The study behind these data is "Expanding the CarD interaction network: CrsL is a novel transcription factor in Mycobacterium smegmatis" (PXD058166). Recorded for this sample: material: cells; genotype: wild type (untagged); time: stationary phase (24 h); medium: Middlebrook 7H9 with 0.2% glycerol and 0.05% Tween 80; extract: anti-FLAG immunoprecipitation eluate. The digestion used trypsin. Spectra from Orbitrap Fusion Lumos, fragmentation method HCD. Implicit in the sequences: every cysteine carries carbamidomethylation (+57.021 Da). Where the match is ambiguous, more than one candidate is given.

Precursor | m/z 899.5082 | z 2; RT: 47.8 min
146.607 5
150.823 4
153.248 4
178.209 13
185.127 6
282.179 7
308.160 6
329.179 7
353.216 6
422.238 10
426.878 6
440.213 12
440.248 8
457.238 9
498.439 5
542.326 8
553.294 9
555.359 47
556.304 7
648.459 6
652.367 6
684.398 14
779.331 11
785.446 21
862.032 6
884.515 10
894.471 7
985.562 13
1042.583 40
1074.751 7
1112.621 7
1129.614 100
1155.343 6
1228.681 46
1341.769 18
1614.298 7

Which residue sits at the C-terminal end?
Arginine (R).

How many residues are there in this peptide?
It has 18 residues.

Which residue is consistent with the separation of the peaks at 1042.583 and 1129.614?
The gap amounts to 87.031; the matching residue is serine (S) at residue mass 87.032.

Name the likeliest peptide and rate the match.
1. IAGTNLVSGTVTEPGILR | 99%

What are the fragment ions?
b2 at 185.13, int. TNL at 329.18, b5-NH3 at 440.21, b5 at 457.24, b6-NH3 at 553.29, y5 at 555.36, y11-H2O++ at 556.30, b7-NH3 at 652.37, y6 at 684.40, y7 at 785.45, y8 at 884.52, y9 at 985.56, y10 at 1042.58, y11 at 1129.61, y12 at 1228.68, y13 at 1341.77

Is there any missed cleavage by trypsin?
The peptide contains none.

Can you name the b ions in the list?
b2 and b5.

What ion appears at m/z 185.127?
m/z 185.127: b2, the first 2 residues (IA), charge 1+.

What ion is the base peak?
m/z 1129.614 is y11: the last 11 residues (SGTVTEPGILR), charge 1+.